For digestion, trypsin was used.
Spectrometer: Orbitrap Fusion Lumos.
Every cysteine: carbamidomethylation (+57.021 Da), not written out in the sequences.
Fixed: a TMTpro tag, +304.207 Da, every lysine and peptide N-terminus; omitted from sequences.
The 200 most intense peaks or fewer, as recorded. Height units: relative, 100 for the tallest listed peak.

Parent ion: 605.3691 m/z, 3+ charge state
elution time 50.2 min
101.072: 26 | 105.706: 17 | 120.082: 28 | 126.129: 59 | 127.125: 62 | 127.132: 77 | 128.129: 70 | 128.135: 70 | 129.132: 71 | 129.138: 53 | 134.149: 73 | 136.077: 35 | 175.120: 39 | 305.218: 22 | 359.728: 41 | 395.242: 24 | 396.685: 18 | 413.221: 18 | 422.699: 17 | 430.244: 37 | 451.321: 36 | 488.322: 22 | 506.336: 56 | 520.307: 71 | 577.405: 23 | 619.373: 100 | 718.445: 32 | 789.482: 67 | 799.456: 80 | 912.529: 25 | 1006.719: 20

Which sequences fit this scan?
SQVVALLGAQLSPAR
Certainty: confident, 99%

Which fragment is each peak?
ion	m/z
Imm-Q	101.07
tag reporter	126.13
tag reporter	127.13
tag reporter	127.13
tag reporter	128.13
tag reporter	128.14
tag reporter	129.13
tag reporter	129.14
tag reporter	134.15
y1	175.12
whole tag	305.22
y4-NH3	413.22
y4	430.24
b2	520.31
b3	619.37
b4	718.45
b5	789.48
y9	912.53